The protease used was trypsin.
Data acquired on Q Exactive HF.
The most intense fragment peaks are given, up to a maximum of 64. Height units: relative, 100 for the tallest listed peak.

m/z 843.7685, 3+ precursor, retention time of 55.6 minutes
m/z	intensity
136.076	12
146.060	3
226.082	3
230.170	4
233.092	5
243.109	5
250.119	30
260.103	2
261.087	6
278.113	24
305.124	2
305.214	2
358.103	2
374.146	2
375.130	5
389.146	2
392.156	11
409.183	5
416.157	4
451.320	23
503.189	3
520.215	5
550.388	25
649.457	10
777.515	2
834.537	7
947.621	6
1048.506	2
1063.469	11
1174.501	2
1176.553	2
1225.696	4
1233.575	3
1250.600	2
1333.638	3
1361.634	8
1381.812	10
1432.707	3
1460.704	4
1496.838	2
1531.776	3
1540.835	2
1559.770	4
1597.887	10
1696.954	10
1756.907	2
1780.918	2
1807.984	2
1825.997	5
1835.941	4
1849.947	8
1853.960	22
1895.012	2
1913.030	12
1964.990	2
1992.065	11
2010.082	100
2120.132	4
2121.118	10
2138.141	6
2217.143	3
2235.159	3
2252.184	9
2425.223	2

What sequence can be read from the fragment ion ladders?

From precursor m/z 843.7685 and charge 3+, the neutral mass comes to 2528.284 Da.

In the y series, reading runs from the C-terminus and begins at water plus a proton (19.018):
y1 451.320: +432.302 = K(+304.21)
y2 550.388: +99.068 = V
y3 649.457: +99.069 = V
y4 777.515: +128.058 = Q
y5 834.537: +57.022 = G
y6 947.621: +113.084 = L/I
y? 1381.812: +434.191 = an open gap
y? 1496.838: +115.026 = D
y? 1597.887: +101.049 = T
y? 1696.954: +99.067 = V
y? 1825.997: +129.043 = E
y? 1913.030: +87.033 = S
y? 2010.082: +97.052 = P
y? 2138.141: +128.059 = Q
y? 2252.184: +114.043 = N
Subtract the last y ion from the whole peptide (MH+): 277.11 = perhaps N + Y (order unknown)

The b ladder begins at 1.007 (a proton) and is read from the N-terminus:
b2 278.113: +277.106 = perhaps N + Y (order unknown)
b3 392.156: +114.043 = N
b4 520.215: +128.059 = Q

Reading, N- to C-terminus: [277.106 Da]NQPSEVTD[434.191 Da]LGQVVK(+304.21) (unresolved stretches are given as masses). L is written for L/I.

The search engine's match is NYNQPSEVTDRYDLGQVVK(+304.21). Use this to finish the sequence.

NY accounts for the 277.106 gap (calc. 277.106).
RYD accounts for the 434.191 gap (calc. 434.191).
Peptide mass: 2528.283 Da (calculated).

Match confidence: secure, 99%
Assigned peaks:
m/z 136.08: imm. Y
m/z 243.11: internal NQ
m/z 250.12: a2
m/z 260.10: b2-H2O
m/z 261.09: b2-NH3
m/z 278.11: b2
m/z 305.21: cleaved tag
m/z 374.15: b3-H2O
m/z 375.13: b3-NH3
m/z 392.16: b3
m/z 451.32: y1
m/z 503.19: b4-NH3
m/z 520.22: b4
m/z 550.39: y2
m/z 649.46: y3
m/z 777.52: y4
m/z 834.54: y5
m/z 947.62: y6
m/z 1381.81: y9
m/z 1496.84: y10
m/z 1597.89: y11
m/z 1696.95: y12
m/z 1807.98: y13-H2O
m/z 1826.00: y13
m/z 1895.01: y14-H2O
m/z 1913.03: y14
m/z 1992.07: y15-H2O
m/z 2010.08: y15
m/z 2120.13: y16-H2O
m/z 2121.12: y16-NH3
m/z 2138.14: y16
m/z 2235.16: y17-NH3
m/z 2252.18: y17